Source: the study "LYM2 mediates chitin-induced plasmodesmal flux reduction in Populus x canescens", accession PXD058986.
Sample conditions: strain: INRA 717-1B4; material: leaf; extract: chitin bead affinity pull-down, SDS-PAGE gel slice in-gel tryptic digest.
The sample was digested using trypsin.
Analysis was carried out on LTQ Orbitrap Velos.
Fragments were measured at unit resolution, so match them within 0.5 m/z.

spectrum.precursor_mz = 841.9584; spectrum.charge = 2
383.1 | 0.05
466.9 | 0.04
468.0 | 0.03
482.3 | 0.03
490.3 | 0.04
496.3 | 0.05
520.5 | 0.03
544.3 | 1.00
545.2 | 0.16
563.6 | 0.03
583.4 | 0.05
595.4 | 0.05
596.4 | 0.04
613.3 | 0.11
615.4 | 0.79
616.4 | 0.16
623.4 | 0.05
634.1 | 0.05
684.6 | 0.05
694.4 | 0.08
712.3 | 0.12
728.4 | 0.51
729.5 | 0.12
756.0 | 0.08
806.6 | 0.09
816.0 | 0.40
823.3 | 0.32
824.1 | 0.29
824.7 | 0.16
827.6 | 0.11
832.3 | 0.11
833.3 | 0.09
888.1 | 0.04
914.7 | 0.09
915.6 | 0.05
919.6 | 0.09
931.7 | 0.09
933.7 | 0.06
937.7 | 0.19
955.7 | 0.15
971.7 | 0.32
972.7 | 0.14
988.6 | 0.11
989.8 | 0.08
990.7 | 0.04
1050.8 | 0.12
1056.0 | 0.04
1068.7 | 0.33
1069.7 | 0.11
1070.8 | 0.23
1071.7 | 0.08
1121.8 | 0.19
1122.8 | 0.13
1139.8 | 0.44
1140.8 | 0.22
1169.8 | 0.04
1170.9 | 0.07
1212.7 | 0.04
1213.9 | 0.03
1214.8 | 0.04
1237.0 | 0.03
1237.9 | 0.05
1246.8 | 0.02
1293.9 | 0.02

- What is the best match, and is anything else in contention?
  1. EVGDIVVGSVLAPGSQR [secure]

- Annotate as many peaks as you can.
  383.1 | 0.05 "?"
466.9 | 0.04 "?"
468.0 | 0.03 "?"
482.3 | 0.03 "?"
490.3 | 0.04 "?"
496.3 | 0.05 "b5-18"
520.5 | 0.03 "?"
544.3 | 1.00 "y5"
545.2 | 0.16 "y5 iso1"
563.6 | 0.03 "?"
583.4 | 0.05 "?"
595.4 | 0.05 "b6-18"
596.4 | 0.04 "?"
613.3 | 0.11 "b6"
615.4 | 0.79 "y6"
616.4 | 0.16 "y6 iso1"
623.4 | 0.05 "?"
634.1 | 0.05 "?"
684.6 | 0.05 "a7"
694.4 | 0.08 "b7-18"
712.3 | 0.12 "b7"
728.4 | 0.51 "y7"
729.5 | 0.12 "y7 iso1"
756.0 | 0.08 "?"
806.6 | 0.09 "?"
816.0 | 0.40 "?"
823.3 | 0.32 "?"
824.1 | 0.29 "?"
824.7 | 0.16 "?"
827.6 | 0.11 "y8"
832.3 | 0.11 "?"
833.3 | 0.09 "?"
888.1 | 0.04 "?"
914.7 | 0.09 "y9"
915.6 | 0.05 "y9 iso1"
919.6 | 0.09 "?"
931.7 | 0.09 "?"
933.7 | 0.06 "?"
937.7 | 0.19 "b10-18"
955.7 | 0.15 "b10"
971.7 | 0.32 "y10"
972.7 | 0.14 "y10 iso1"
988.6 | 0.11 "?"
989.8 | 0.08 "?"
990.7 | 0.04 "?"
1050.8 | 0.12 "b11-18"
1056.0 | 0.04 "?"
1068.7 | 0.33 "b11"
1069.7 | 0.11 "b11 iso1"
1070.8 | 0.23 "y11"
1071.7 | 0.08 "y11 iso1"
1121.8 | 0.19 "b12-18"
1122.8 | 0.13 "b12-18 iso1"
1139.8 | 0.44 "b12"
1140.8 | 0.22 "b12 iso1"
1169.8 | 0.04 "y12"
1170.9 | 0.07 "?"
1212.7 | 0.04 "?"
1213.9 | 0.03 "?"
1214.8 | 0.04 "?"
1237.0 | 0.03 "?"
1237.9 | 0.05 "?"
1246.8 | 0.02 "?"
1293.9 | 0.02 "b14"

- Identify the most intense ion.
  mz=544.3; ion=y5; description=the last 5 residues (PGSQR), charge 1+

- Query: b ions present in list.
  b6, b7, b10, b11, b12 and b14.